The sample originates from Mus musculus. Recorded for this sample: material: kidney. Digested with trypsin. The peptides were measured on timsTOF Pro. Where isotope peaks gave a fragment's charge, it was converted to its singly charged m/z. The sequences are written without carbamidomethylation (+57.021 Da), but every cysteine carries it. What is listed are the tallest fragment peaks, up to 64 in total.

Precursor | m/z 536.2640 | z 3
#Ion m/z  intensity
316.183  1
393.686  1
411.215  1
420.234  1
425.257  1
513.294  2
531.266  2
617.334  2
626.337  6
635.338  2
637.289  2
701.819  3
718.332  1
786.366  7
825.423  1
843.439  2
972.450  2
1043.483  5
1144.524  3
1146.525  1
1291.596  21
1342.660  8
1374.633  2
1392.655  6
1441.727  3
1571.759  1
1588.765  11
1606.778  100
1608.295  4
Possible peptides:
* K(+86.04)TFTAWCNSHLR, probable, 90%
Formula: C71H107N21O20S
Precursor error: -1.3 ppm
Explained intensity: 79%
Assigned peaks: y3 (425.257), y5 (626.337), y6 (786.366), y6++ (393.686), y7 (972.450), y8 (1043.483), y9 (1144.524), y10 (1291.596), y11 (1392.655), b2 (316.183), b5 (635.338), b6++ (411.215), y10-H2O++ (637.289), y11-H2O (1374.633), b5-H2O (617.334), precursor (1606.778)